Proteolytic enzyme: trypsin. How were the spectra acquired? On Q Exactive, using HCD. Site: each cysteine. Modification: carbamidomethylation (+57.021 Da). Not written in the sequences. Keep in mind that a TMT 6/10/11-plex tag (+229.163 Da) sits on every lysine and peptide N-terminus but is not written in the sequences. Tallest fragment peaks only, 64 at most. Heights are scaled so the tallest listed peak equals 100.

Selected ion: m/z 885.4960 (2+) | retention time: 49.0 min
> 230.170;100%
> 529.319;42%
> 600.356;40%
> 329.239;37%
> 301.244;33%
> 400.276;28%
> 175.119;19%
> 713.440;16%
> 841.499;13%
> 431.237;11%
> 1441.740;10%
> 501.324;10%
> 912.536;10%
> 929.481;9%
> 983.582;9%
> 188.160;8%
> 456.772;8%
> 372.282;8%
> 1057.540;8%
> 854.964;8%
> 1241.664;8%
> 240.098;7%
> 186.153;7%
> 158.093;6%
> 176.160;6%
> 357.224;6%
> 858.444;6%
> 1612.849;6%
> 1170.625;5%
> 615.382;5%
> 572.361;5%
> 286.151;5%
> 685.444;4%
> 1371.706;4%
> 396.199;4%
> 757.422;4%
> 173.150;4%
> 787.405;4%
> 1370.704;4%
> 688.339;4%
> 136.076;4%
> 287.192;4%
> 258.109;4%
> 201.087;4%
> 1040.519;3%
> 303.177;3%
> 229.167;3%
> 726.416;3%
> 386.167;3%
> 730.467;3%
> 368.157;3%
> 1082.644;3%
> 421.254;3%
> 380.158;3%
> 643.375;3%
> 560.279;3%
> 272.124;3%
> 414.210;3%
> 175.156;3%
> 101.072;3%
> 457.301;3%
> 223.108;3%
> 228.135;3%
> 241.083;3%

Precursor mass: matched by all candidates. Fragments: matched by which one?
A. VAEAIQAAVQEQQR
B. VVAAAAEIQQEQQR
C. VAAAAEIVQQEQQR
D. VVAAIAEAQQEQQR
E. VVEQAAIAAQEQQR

VAEAIQAAVQEQQR, option A. Matched fragment ions of the b and y series: 22 for A, 10 for B, 10 for C, 8 for D and 8 for E.

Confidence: very likely, 90%
Matched peaks:
175.12 → y1
303.18 → y2
431.24 → y3
560.28 → y4
688.34 → y5
787.41 → y6
858.44 → y7
929.48 → y8
1057.54 → y9
1170.63 → y10
1241.66 → y11
1370.70 → y12
1441.74 → y13
329.24 → b1
400.28 → b2
529.32 → b3
600.36 → b4
713.44 → b5
841.50 → b6
912.54 → b7
983.58 → b8
1082.64 → b9
158.09 → y1-NH3
286.15 → y2-NH3
414.21 → y3-NH3
1040.52 → y9-NH3
301.24 → a1
372.28 → a2
501.32 → a3
572.36 → a4
685.44 → a5
201.09 → internal AE
228.14 → internal VQ
240.10 → internal QE-H2O
258.11 → internal QE
272.12 → internal AEA
368.16 → internal QEQ-H2O
386.17 → internal QEQ
101.07 → imm Q
230.17 → whole tag
1371.71 → y12 isotope